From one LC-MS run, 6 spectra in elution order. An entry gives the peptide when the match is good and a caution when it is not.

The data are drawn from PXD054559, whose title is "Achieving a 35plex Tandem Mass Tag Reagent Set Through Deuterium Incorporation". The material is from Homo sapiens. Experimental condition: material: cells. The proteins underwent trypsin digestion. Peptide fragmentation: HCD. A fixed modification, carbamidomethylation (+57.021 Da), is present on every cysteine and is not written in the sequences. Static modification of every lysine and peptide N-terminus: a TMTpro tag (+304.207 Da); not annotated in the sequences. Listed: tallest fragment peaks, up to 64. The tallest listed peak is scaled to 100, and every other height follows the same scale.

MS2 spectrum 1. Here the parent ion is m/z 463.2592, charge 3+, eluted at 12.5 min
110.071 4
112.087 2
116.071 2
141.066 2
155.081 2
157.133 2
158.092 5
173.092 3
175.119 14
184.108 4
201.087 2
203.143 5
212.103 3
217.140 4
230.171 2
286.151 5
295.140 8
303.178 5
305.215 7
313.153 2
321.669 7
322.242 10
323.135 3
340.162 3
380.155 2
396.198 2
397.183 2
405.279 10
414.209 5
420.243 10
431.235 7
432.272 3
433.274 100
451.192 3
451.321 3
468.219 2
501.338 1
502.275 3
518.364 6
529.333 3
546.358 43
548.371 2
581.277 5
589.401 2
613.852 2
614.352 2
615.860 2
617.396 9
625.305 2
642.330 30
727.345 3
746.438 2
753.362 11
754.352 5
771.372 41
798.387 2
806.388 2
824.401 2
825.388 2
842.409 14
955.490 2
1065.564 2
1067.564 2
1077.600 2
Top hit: QLAEGT(-18.01)AQQR (probable)
Error: +1.3 ppm | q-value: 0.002 | Protein's organism: Homo sapiens | Stretches of unproven order: G5-T6
Matched peaks:
ion	m/z
b1	433.274
b2	546.358
y7	771.372
y6	642.330
y8	842.409
y1	175.119
y7-18	753.362
a1	405.279
b3	617.396
tag ion	305.215
y6^2+	321.669
y3	431.235
a2	518.364
y7-17	754.352
y2	303.178
y3-17	414.209
y2-17	286.151
y1-17	158.092
y4	502.275
internal GT(-18.01)A	212.103
b2-17	529.333
internal GT(-18.01)AQ	340.162
internal AE-28	173.092
imm(R-17)	112.087
b4	746.438
internal AE	201.087
y9	955.490
y8-18	824.401
y6-17	625.305
a3	589.401
y8-17	825.388
y6-17^2+	313.153
b8-18	1067.564
internal GT(-18.01)	141.066
internal T(-18.01)A	155.081

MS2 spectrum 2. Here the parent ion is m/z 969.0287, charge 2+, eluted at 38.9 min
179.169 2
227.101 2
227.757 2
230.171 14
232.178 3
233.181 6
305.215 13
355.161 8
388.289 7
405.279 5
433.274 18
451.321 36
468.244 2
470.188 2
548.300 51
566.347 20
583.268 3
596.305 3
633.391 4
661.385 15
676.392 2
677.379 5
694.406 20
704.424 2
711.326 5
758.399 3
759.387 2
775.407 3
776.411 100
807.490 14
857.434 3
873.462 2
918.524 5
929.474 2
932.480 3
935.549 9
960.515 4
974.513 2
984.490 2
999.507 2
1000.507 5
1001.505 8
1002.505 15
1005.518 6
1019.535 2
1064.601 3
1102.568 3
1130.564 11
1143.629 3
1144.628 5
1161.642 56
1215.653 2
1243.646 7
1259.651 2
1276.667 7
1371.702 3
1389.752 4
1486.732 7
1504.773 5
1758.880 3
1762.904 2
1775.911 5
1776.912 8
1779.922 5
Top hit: QDIDPEQLQDK (secure)
Error: +1.5 ppm | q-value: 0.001 | Protein's organism: Homo sapiens | Specificity: one end was not made by the enzyme | Stretches of unproven order: none
Matched peaks:
ion	m/z
b4	776.411
y7	1161.642
b2	548.300
y1	451.321
y3	694.406
y2	566.347
b1	433.274
b3	661.385
b6	1002.505
y4	807.490
tag ion	305.215
b7	1130.564
y5	935.549
internal PEQ	355.161
b10	1486.732
y8	1276.667
b8	1243.646
y3-17	677.379
internal PEQLQD	711.326
a1	405.279
y10	1504.773
y5-17	918.524
a3	633.391
y9	1389.752
parent-17^2+	960.515
b9	1371.702
internal PEQLQ	596.305
y7-18	1143.629
a7	1102.568
b4-18	758.399
internal PE	227.101
b4-17	759.387
a8	1215.653
b6-18	984.490
internal PEQL	468.244
y3-18	676.392
a6	974.513
internal DPEQ	470.188
y8-17	1259.651
b5	873.462

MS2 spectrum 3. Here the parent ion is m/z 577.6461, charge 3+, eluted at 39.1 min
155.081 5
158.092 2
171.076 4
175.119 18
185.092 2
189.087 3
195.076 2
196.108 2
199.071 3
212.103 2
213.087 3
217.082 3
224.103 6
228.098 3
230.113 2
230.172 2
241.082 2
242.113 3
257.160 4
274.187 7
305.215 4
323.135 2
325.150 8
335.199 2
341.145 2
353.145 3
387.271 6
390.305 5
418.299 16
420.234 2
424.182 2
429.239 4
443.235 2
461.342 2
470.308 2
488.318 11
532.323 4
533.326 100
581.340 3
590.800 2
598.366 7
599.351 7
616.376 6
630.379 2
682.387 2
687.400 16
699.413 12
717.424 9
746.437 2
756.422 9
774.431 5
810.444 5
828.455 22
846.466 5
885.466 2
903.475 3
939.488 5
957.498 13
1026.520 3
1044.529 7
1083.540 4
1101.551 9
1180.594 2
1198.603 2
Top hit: LDPGSEET(-18.01)QTLVR (probable)
Error: -0.4 ppm | Protein's organism: Homo sapiens | Stretches of unproven order: none
Matched peaks:
ion	m/z
b2	533.326
y7	828.455
y1	175.119
b1	418.299
b4	687.400
y8	957.498
y6	699.413
y4	488.318
y10	1101.551
b5-18	756.422
y5-18	598.366
y5-17	599.351
y9	1044.529
y2	274.187
y5	616.376
y3	387.271
internal PGS-18	224.103
y7-18	810.444
y8-18	939.488
internal PG	155.081
b5	774.431
a1	390.305
tag ion	305.215
y10-18	1083.540
y2-17	257.160
internal SE-28	189.087
internal SE-18	199.071
internal SE	217.082
y9-18	1026.520
internal PGS	242.113
internal DP	213.087
b6	903.475
internal T(-18.01)Q	212.103
y1-17	158.092
b3	630.379
internal DP-28	185.092
y11	1198.603
internal QT	230.113
internal ET(-18.01)Q	341.145
y4-18	470.308
y6-17	682.387
a5	746.437
y11-18^2+	590.800
b6-18	885.466
internal ET(-18.01)Q-18	323.135
y11-18	1180.594

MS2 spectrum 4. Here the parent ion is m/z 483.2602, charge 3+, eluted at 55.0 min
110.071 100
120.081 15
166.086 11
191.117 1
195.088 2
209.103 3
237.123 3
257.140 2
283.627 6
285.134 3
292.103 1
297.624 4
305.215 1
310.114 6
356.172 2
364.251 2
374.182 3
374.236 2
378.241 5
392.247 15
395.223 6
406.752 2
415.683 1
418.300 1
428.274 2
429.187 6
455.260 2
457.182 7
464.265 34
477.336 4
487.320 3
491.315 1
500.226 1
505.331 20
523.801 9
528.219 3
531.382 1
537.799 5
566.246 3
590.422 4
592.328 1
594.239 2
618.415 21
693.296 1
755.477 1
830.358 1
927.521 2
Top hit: SLLHGDFHAF (secure)
Error: +0.5 ppm | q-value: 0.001 | Protein's organism: Homo sapiens | Specificity: one end was not made by the enzyme | Stretches of unproven order: none
Matched peaks:
ion	m/z
imm(H)	110.071
b6^2+	464.265
b3	618.415
b2	505.331
b1	392.247
imm(F)	120.081
y1	166.086
internal HGDF	457.182
internal HGD	310.114
b7^2+	537.799
b4^2+	378.241
a2	477.336
a3	590.422
internal FH	285.134
b2-18	487.320
y2	237.123
y3	374.182
internal HA	209.103
internal FH-28	257.140
b6	927.521
b5^2+	406.752
y3-18	356.172
internal HG	195.088
b6-18^2+	455.260
a1	364.251
tag ion	305.215
y6	693.296
y7	830.358
y7^2+	415.683
b4	755.477

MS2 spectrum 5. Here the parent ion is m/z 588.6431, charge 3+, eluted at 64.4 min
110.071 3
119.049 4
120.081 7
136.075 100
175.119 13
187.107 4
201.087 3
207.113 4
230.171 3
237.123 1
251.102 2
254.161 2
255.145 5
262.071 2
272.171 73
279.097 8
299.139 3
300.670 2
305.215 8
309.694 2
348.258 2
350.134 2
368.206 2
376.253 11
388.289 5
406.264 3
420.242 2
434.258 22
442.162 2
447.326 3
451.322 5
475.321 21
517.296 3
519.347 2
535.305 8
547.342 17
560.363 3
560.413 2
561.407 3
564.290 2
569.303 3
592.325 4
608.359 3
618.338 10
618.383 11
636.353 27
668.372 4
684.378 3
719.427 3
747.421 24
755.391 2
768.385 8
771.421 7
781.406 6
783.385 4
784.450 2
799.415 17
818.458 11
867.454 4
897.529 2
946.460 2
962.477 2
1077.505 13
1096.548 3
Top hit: EIAEAYDVLS(-18.01)DPR (uncertain); EIAEAYDVLSD(-18.01)PR (outside chance)
The peaks do not settle the modification site.
Protein's organism: Homo sapiens
Matched peaks for the leading candidate:
ion	m/z
imm(Y)	136.075
y2	272.171
b4	747.421
b1	434.258
b2	547.342
y1	175.119
b5	818.458
b3	618.383
internal YD	279.097
tag ion	305.215
y2-17	255.145
y6	668.372
internal AE	201.087
y5	569.303
b7	1096.548
a1	406.264
a4	719.427
a2	519.347
internal YD-28	251.102
y8	946.460
y2-18	254.161
internal AYD	350.134

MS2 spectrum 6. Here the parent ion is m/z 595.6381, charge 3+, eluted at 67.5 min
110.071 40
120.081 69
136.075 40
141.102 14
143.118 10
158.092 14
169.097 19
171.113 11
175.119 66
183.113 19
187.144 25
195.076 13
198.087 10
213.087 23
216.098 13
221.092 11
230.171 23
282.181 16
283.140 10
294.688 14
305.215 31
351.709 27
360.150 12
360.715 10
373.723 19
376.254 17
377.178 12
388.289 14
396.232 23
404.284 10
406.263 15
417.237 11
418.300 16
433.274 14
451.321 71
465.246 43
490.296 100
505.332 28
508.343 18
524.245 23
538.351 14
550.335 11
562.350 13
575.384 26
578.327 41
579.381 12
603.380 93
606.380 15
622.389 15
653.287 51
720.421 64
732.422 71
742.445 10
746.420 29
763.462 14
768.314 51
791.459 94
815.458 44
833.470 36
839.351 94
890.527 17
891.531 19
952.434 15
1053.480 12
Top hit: AGGIETIAN(+0.98)EFSDR (secure)
Error: +0.7 ppm | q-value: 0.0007 | Protein's organism: Homo sapiens | Stretches of unproven order: S12-D13
Matched peaks:
ion	m/z
b3	490.296
y7	839.351
b4	603.380
b5	732.422
imm(F)	120.081
y1	175.119
y5	653.287
y6	768.314
b6-18	815.458
b6	833.470
tag ion	305.215
a4	575.384
y4	524.245
b1	376.254
y8	952.434
y1-17	158.092
b2	433.274
y3-17	360.150
y3	377.178
y9	1053.480
internal GI	171.113
internal GI-28	143.118